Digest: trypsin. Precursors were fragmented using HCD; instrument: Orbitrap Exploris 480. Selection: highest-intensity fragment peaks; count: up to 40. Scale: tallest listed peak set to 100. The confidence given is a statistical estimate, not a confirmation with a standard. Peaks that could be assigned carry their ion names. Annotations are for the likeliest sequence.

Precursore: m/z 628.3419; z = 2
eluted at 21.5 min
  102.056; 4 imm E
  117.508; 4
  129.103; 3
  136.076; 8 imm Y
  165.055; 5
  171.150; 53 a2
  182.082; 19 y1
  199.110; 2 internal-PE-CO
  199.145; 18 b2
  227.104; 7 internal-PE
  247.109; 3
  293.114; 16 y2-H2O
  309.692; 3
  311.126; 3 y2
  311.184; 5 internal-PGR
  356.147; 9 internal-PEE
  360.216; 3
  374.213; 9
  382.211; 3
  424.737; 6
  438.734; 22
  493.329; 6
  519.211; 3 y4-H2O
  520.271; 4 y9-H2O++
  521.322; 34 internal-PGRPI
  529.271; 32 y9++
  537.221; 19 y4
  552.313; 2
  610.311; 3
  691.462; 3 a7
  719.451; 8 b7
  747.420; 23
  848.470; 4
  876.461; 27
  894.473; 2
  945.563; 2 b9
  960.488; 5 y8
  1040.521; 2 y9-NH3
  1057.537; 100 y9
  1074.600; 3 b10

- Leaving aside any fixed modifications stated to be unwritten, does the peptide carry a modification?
  No, none.

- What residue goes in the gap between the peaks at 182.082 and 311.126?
  A gap of 129.044 fits glutamate (E), residue mass 129.043.

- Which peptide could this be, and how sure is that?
  1) VVPGRPIPEEY (prob. 0.99)

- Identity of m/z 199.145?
  The annotation at m/z 199.145 is b2, which stands for the first 2 residues (VV), charge 1+.

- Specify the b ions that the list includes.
  b2, b7, b9 and b10.

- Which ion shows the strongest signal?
  m/z 1057.537 is assigned as y9, that is, the last 9 residues (PGRPIPEEY), charge 1+.

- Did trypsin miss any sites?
  No missed cleavages.